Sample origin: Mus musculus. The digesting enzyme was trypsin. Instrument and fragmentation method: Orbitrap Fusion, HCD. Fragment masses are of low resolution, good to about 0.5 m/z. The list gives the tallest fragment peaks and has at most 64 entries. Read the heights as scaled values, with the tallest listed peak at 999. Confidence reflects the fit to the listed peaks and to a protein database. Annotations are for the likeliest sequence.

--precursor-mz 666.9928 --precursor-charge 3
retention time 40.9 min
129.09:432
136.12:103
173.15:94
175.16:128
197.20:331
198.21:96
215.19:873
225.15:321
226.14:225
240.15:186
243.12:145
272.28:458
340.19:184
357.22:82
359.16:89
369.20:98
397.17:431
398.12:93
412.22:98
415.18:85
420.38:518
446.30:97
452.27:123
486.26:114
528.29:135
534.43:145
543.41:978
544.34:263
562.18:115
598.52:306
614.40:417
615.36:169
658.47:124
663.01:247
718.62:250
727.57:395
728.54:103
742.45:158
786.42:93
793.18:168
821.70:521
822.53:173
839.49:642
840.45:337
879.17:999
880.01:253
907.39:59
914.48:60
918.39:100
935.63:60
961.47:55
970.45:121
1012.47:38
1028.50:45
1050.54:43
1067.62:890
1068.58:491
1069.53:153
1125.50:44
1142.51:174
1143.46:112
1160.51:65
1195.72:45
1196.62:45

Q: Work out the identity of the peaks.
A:
* 175.16 = y1 +R
* 446.30 = y4 +GTL
* 543.41 = y5 +P
* 272.28 = y5^2
* 614.40 = y6 +A
* 742.45 = y7 +Q
* 839.49 = y8 +P
* 420.38 = y8^2
* 970.45 = y9 +M
* 486.26 = y9^2
* 1067.62 = y10 +P
* 534.43 = y10^2
* 1195.72 = y11 +K
* 598.52 = y11^2
* 663.01 = y12^2 +E
* 727.57 = y13^2 +E
* 793.18 = y14^2 +M
* 821.70 = y15^2 +G
* 879.17 = y16^2 +D
* 935.63 = y17^2 +L
* 243.12 = b2 +EL
* 415.18 = b4 +DG
* 1160.51 = b10
* 1050.54 = y10-17
* 718.62 = y13-18^2
* 225.15 = b2-18
* 340.19 = b3-18
* 397.17 = b4-18
* 528.29 = b5-18
* 786.42 = b7-18
* 914.48 = b8-18
* 1012.47 = b9-17
* 1142.51 = b10-18
* 215.19 = a2
* 398.12 = b4-18+i
* 544.34 = y5+i
* 615.36 = y6+i
* 840.45 = y8+i
* 1068.58 = y10+i
* 1143.46 = b10-18+i

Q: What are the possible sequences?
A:
1) ELDGMEEKPMPQAPGTLR - secure

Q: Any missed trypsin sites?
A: No, none.

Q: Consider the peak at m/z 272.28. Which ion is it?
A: The identity of the m/z 272.28 peak is y5^2: the last 5 residues (PGTLR), charge 2+.